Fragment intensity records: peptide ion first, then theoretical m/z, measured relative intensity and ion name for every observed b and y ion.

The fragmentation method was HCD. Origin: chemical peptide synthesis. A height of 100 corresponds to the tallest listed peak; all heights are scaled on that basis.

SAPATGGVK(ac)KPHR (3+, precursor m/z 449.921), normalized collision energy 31
159.076	20.9 b2
175.119	15.4 y1
205.119	4.4 y3(2+)
312.178	2.2 y2
354.219	4.4 y5(2+)
403.753	3.3 y6(2+)
409.231	61.5 y3
432.264	7.7 y7(2+)
460.775	26.4 y8(2+)
511.299	100.0 y9(2+)
537.326	19.8 y4
546.817	79.1 y10(2+)
595.344	64.8 y11(2+)
707.431	17.6 y5
806.500	3.3 y6
863.521	5.5 y7
920.542	14.3 y8
1021.590	11.0 y9
1092.627	4.4 y10

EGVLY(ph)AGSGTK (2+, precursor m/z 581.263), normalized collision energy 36
147.113	10.0 y1
187.071	44.0 b2
248.160	9.0 y2
286.140	18.0 b3
305.182	18.0 y3
392.214	17.0 y4
438.697	35.0 y8(2+)
449.235	40.0 y5
488.231	2.0 y9(2+)
520.273	91.0 y6
763.302	100.0 y7
876.386	63.0 y8
975.455	4.0 y9
1032.476	3.0 y10

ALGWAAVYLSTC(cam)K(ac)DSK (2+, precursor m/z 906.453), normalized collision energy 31
185.128	9.0 b2
234.145	4.0 y2
242.150	14.0 b3
349.172	3.0 y3
428.229	14.0 b4
499.266	15.0 b5
519.277	13.0 y4
570.303	11.0 b6
669.372	9.0 b7
679.308	15.0 y5
780.356	22.0 y6
867.388	60.0 y7
980.472	39.0 y8
1143.535	100.0 y9
1242.604	42.0 y10
1313.641	48.0 y11
1384.678	37.0 y12

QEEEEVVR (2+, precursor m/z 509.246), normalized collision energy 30
175.119	56.0 y1
258.108	13.0 b2
274.187	65.0 y2
373.256	60.0 y3
387.151	3.0 b3
502.298	82.0 y4
631.341	74.0 y5
760.384	100.0 y6
889.426	20.0 y7

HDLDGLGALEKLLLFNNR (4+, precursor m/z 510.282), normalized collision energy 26
253.093	9.0 b2
275.640	17.0 y4(2+)
403.205	22.0 y3
509.314	13.0 y8(2+)
538.226	79.0 b5
550.273	49.0 y4
573.835	30.0 y9(2+)
630.377	52.0 y10(2+)
631.841	33.0 b12(2+)
651.310	25.0 b6
663.357	26.0 y5
665.896	16.0 y11(2+)
688.383	31.0 b13(2+)
694.406	100.0 y12(2+)
708.331	28.0 b7
744.925	14.0 b14(2+)
776.441	13.0 y6
779.368	13.0 b8
1017.620	9.0 y8

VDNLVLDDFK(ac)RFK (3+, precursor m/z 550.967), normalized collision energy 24
215.103	16.0 b2
329.146	9.0 b3
384.232	2.0 y5(2+)
441.745	3.0 y6(2+)
442.230	5.0 b4
499.259	4.0 y7(2+)
541.298	1.0 b5
555.801	27.0 y8(2+)
605.335	57.0 y9(2+)
661.877	23.0 y10(2+)
718.898	90.0 y11(2+)
776.412	100.0 y12(2+)
882.483	2.0 y6
997.510	3.0 y7
1110.594	4.0 y8
1209.663	1.0 y9

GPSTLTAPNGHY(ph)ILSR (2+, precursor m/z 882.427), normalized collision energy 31
155.081	5.0 b2
175.119	4.0 y1
242.114	3.0 b3
262.151	5.0 y2
343.161	4.0 b4
375.235	5.0 y3
456.245	4.0 b5
488.319	4.0 y4
557.293	2.0 b6
568.766	19.0 y9(2+)
604.285	9.0 y10(2+)
628.330	5.0 b7
654.808	9.0 y11(2+)
711.350	3.0 y12(2+)
731.349	4.0 y5
761.874	7.0 y13(2+)
805.390	4.0 y14(2+)
853.917	4.0 y15(2+)
868.408	5.0 y6
925.429	12.0 y7
1039.472	9.0 y8
1136.525	100.0 y9
1207.562	25.0 y10
1308.610	30.0 y11
1421.694	5.0 y12